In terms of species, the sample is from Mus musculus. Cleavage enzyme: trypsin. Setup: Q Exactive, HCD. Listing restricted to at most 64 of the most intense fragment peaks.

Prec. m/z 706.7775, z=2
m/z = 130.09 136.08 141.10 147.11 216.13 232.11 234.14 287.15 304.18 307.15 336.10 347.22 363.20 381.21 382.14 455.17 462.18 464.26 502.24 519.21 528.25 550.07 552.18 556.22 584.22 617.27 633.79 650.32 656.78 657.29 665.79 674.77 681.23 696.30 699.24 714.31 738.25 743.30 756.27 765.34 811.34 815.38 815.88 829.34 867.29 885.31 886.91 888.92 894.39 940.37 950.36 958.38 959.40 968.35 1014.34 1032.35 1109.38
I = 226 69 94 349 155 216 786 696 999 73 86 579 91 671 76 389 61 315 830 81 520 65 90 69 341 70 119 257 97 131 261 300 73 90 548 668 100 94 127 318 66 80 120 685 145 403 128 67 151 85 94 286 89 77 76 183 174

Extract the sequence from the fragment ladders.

At charge 2+, a precursor m/z of 706.7775 gives a neutral mass of 1411.540 Da.

We read the y series from the C-terminus, starting from water plus a proton (19.018):
y1 147.11: +128.09 = K
y2 234.14: +87.03 = S
y3 381.21: +147.07 = F
y4 528.25: +147.04 = M(+15.99)
y5 657.29: +129.04 = E
y6 714.31: +57.02 = G
y7 829.34: +115.03 = D
y8 958.38: +129.04 = E
y9 1109.38: +151.00 = C(+47.98)
From the end of the y ladder to the whole peptide (MH+): 303.17 = a gap consistent with F + R

b series, N-terminal residue first, counted from a proton (1.007):
b2 304.18: +303.17 = a gap consistent with F + R
b3 455.17: +150.99 = C(+47.98)
b4 584.22: +129.05 = E
b5 699.24: +115.02 = D
b6 756.27: +57.03 = G
b7 885.31: +129.04 = E
b8 1032.35: +147.04 = M(+15.99)
Gap from the last b ion to MH+ - H2O: 362.19 = a gap (residues unknown)

What the steps support is [gap 303.17]C[Trioxidation]EDGEM[Oxidation]FSK; they leave the rest open.

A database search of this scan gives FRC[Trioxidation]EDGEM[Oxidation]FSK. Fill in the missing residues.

303.17: FR, 303.170 by calculation
Whole peptide: calculated 1411.538 Da, measured 1411.540.

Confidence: 0.90
Assignments:
| m/z | ion |
|---|---|
| 130.09 | y(1)-NH3 |
| 147.11 | y(1) |
| 216.13 | y(2)-H2O |
| 234.14 | y(2) |
| 287.15 | b(2)-NH3 |
| 304.18 | b(2) |
| 363.20 | y(3)-H2O |
| 381.21 | y(3) |
| 382.14 | int M[Oxidation]FS |
| 455.17 | b(3) |
| 528.25 | y(4) |
| 556.22 | a(4) |
| 584.22 | b(4) |
| 650.32 | y(6)-CH4SO |
| 657.29 | y(5) |
| 674.77 | precursor-CH4SO²⁺ |
| 681.23 | b(5)-H2O |
| 696.30 | y(6)-H2O |
| 699.24 | b(5) |
| 714.31 | y(6) |
| 738.25 | b(6)-H2O |
| 756.27 | b(6) |
| 765.34 | y(7)-CH4SO |
| 811.34 | y(7)-H2O |
| 829.34 | y(7) |
| 867.29 | b(7)-H2O |
| 885.31 | b(7) |
| 894.39 | y(8)-CH4SO |
| 940.37 | y(8)-H2O |
| 958.38 | y(8) |
| 1014.34 | b(8)-H2O |
| 1032.35 | b(8) |
| 1109.38 | y(9) |